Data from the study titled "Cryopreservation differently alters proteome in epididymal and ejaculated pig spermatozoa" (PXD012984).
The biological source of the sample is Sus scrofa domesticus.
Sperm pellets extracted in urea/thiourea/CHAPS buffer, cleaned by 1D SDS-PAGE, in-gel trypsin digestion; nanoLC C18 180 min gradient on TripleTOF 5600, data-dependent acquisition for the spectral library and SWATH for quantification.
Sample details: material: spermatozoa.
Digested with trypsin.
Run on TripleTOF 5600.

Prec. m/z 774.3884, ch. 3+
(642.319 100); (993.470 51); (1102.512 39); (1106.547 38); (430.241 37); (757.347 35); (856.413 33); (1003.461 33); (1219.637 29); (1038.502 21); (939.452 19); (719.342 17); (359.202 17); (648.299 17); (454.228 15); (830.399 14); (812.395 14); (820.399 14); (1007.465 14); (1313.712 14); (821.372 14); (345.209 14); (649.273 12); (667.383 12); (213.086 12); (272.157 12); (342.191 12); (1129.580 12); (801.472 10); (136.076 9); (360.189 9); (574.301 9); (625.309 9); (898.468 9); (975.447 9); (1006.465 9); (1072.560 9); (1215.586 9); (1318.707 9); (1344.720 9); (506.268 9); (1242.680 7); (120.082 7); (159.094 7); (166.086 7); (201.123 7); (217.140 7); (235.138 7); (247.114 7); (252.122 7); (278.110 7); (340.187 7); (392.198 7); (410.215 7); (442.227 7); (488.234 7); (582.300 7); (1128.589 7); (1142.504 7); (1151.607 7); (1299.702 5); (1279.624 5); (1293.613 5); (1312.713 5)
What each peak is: 359.202 y3 +PSR, 430.241 y4 +A, 642.319 y6 +PD, 757.347 y7 +D, 856.413 y8 +V, 1003.461 y9 +M[+15.9949], 1102.512 y10 +V, 1215.586 y11 +L, 830.399 b9, 993.470 b10 +Y, 1106.547 b11 +I, 1219.637 b12 +L, 1318.707 b13 +V, 939.452 y9-CH4SO, 1151.607 y11-CH4SO, 812.395 b9-H2O, 975.447 b10-H2O, 213.086 int. DP, 454.228 int. PGALD, 120.082 imm(F), 136.076 imm(Y)
Top candidate: FPGALDGATYILVM[+15.9949]VDPDAPSR
Est. probability: 90%
Modifications: oxidation on M14
Monoisotopic mass: 2320.1409 Da
Mass error: +1.0 ppm
Cleavages seen: 10 of 21
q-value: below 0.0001
Protein match: Phosphatidylethanolamine binding protein 4 (PEBP4, A0A4X1VEI0)
Position in protein: 169-190
Protein's organism: Sus scrofa